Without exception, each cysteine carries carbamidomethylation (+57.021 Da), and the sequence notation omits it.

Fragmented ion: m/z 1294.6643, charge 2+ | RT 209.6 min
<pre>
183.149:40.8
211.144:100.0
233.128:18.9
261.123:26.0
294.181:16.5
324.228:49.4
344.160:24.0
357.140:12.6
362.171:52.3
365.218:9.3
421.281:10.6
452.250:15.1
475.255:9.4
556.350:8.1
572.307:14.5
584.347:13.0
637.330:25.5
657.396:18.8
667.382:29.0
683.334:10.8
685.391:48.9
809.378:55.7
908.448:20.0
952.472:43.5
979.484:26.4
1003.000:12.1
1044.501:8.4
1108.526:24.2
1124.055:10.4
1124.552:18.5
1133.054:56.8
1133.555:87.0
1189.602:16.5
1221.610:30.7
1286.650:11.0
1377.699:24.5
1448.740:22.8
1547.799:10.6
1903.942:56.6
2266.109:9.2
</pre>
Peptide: PLLPYTPGSDVAGVIEAVGDNASAFK (confidence 0.99)
Mods: none; Intensity explained: 95%; Backbone bonds with an ion: 17 of 25; Organism: Homo sapiens; Observed mass: 2587.314 Da
Explained peaks: 183.149 a2; 211.144 b2; 233.128 internal-PY-CO; 261.123 internal-PY; 294.181 y2; 324.228 b3; 344.160 internal-PYT-H2O; 357.140 internal-PGSD; 362.171 internal-PYT; 365.218 y3; 421.281 b4; 452.250 y4; 475.255 internal-LPYT; 556.350 a5; 584.347 b5; 637.330 y6; 657.396 a6; 667.382 b6-H2O; 685.391 b6; 809.378 y8; 908.448 y9; 952.472 y20++; 979.484 y10; 1003.000 y21++; 1108.526 y11; 1124.055 y23-H2O++; 1124.552 y23-H2O++ isotope; 1133.054 y23++; 1133.555 y23++ isotope; 1189.602 y24++; 1221.610 y12; 1377.699 y14; 1448.740 y15; 1547.799 y16; 1903.942 y20

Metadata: The biological material was derived from Homo sapiens. Conditions of this sample: method: Q Exactive, LC-MS/MS. The protein sample was treated with trypsin for digestion. Method used for fragmentation: HCD.